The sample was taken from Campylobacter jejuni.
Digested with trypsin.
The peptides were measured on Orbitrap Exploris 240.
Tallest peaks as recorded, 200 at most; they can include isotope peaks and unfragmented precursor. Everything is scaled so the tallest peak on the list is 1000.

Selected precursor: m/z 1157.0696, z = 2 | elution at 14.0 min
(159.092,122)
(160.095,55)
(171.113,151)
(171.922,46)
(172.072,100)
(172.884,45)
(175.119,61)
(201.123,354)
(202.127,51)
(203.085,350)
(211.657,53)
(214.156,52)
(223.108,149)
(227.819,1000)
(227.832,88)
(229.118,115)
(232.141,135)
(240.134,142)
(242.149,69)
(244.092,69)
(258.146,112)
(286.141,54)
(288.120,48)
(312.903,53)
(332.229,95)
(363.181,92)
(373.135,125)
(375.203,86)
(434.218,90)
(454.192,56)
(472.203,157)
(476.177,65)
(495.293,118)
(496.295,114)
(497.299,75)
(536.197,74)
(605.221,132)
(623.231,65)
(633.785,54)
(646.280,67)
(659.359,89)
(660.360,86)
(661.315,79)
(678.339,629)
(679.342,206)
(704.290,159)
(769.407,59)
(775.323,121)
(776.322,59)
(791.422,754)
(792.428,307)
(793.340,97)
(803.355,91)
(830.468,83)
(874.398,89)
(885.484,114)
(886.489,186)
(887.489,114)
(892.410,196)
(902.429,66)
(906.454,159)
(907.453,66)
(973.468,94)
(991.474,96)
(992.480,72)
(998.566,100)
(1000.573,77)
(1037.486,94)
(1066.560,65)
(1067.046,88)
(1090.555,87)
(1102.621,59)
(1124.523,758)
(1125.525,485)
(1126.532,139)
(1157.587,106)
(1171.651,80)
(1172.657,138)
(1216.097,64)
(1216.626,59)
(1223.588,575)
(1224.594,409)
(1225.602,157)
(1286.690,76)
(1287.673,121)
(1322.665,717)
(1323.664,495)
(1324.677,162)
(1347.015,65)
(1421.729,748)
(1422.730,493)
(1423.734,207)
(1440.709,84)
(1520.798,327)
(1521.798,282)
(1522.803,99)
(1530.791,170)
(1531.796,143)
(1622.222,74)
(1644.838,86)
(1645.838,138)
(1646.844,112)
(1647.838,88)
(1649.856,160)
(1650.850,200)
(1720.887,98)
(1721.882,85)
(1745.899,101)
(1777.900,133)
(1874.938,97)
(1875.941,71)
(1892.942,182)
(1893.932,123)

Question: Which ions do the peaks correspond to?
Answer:
- 175.119: y1 +R
- 232.141: y2 +G
- 363.181: y3 +M
- 434.218: y4 +A
- 678.339: y6 +PF
- 791.422: y7 +L
- 906.454: y8 +D
- 1037.486: y9 +M
- 1124.523: y10 +S
- 1223.588: y11 +V
- 1322.665: y12 +V
- 1421.729: y13 +V
- 1520.798: y14 +V
- 1649.856: y15 +E
- 1720.887: y16 +A
- 1777.900: y17 +G
- 1892.942: y18 +N[Deamidated]
- 171.113: b2 +VA
- 258.146: b3 +S
- 793.340: b8
- 892.410: b9 +V
- 991.474: b10 +V
- 1090.555: b11 +V
- 661.315: y6-NH3
- 1874.938: y18-H2O
- 240.134: b3-H2O
- 646.280: b7-H2O
- 775.323: b8-H2O
- 874.398: b9-H2O
- 973.468: b10-H2O
- 201.123: EV-CO internal
- 203.085: AM internal
- 229.118: EV internal
- 244.092: N[Deamidated]GA internal
- 373.135: N[Deamidated]GAE internal
- 202.127: EV-CO internal isotope
- 679.342: y6 isotope
- 776.322: b8-H2O isotope
- 792.428: y7 isotope
- 907.453: y8 isotope
- 992.480: b10 isotope
- 1125.525: y10 isotope
- 1126.532: y10 2nd isotope
- 1224.594: y11 isotope
- 1225.602: y11 2nd isotope
- 1323.664: y12 isotope
- 1324.677: y12 2nd isotope
- 1422.730: y13 isotope
- 1423.734: y13 2nd isotope
- 1521.798: y14 isotope
- 1522.803: y14 2nd isotope
- 1650.850: y15 isotope
- 1721.882: y16 isotope
- 1875.941: y18-H2O isotope
- 1893.932: y18 isotope

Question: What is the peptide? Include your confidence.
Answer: VASYN[Deamidated]GAEVVVVSMDLPFAMGR (prob. 0.99)

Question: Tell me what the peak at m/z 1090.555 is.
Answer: That peak, m/z 1090.555, is b11: the first 11 residues (VASYNGAEVVV), charge 1+.

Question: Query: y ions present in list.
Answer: y1, y2, y3, y4, y6, y7, y8, y9, y10, y11, y12, y13, y14, y15, y16, y17 and y18.